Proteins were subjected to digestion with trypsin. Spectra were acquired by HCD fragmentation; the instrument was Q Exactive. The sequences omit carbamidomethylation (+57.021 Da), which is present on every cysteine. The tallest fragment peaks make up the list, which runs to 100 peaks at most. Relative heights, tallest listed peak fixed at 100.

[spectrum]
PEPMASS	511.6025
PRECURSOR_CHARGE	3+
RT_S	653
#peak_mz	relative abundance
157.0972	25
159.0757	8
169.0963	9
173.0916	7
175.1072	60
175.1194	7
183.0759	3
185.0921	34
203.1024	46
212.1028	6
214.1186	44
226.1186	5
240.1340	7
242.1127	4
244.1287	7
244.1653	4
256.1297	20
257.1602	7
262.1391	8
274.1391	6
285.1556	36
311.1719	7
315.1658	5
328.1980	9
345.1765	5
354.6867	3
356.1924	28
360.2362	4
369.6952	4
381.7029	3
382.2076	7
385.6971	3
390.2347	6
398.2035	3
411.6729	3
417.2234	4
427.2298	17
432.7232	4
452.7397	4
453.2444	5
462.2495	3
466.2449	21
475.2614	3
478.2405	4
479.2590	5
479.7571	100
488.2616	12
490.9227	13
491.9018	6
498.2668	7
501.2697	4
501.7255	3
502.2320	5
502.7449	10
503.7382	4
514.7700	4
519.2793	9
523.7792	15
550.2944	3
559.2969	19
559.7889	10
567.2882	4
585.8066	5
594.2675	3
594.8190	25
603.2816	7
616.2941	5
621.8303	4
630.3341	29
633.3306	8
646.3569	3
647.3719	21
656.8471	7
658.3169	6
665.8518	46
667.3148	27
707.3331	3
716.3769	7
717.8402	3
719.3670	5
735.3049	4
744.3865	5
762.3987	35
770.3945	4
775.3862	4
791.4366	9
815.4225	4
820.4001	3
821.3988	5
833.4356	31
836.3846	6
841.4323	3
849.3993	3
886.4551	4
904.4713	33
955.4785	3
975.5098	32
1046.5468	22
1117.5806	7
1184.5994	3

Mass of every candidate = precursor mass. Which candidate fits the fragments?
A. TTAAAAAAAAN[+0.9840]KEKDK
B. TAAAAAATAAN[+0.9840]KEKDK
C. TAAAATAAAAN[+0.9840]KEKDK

(A)
Tally of matched b and y ions: 23 for A, 14 for B and 18 for C.

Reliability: near certain
Peaks accounted for:
y2 262.14
y3 390.23
y4 519.28
y5 647.37
y6 762.40
y6(2+) 381.70
y7 833.44
y7(2+) 417.22
y8 904.47
y8(2+) 452.74
y9 975.51
y9(2+) 488.26
y10 1046.55
y10(2+) 523.78
y11 1117.58
y11(2+) 559.30
y12(2+) 594.82
y13(2+) 630.33
y14(2+) 665.85
y15(2+) 716.38
b2 203.10
b3 274.14
b4 345.18
y2-H2O 244.13
y4-H2O 501.27
y6-H2O 744.39
y7-H2O 815.42
y8-H2O 886.46
y9-H2O(2+) 479.26
y10-H2O(2+) 514.77
y11-H2O(2+) 550.29
y12-H2O(2+) 585.81
y14-H2O(2+) 656.85
b2-H2O 185.09
b3-H2O 256.13
b5-H2O 398.20
a2 175.11
int TA 173.09
int AAA 214.12
int AAAA 285.16
int AN[+0.9840]K 315.17